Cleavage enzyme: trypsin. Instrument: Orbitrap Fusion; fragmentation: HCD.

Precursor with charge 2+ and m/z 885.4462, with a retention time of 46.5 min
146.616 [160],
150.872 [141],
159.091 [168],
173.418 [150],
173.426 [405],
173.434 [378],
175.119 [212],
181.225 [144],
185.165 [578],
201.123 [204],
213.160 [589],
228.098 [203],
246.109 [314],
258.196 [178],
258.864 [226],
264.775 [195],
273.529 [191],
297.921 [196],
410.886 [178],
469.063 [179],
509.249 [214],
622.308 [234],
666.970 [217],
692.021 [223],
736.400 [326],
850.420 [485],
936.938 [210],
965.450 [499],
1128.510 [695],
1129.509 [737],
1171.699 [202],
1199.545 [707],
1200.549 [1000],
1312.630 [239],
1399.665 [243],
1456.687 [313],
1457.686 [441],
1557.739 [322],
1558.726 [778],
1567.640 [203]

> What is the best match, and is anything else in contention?
LVTGSLAYDDIWFGGR - 99%

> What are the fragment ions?
y10 iso1 at 1200.55, y9 iso1 at 1129.51, y10 at 1199.55, y9 at 1128.51, b2 at 213.16, a2 at 185.17, y8 at 965.45, y7 at 850.42, y13 iso1 at 1457.69, y14 at 1557.74, internal TGS at 246.11, y13 at 1456.69, y12 at 1399.67, y11 at 1312.63, y5 at 622.31, y1 at 175.12, internal TGS-18 at 228.10, W immonium at 159.09

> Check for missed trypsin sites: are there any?
No site was missed.

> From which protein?
Amidase domain-containing protein (BVRB_5g126870, A0A0J8E2Y3, Beta vulgaris), residues 281 to 296.

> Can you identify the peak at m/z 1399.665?
The ion observed at m/z 1399.665 is y12. It represents the last 12 residues (SLAYDDIWFGGR), charge 1+.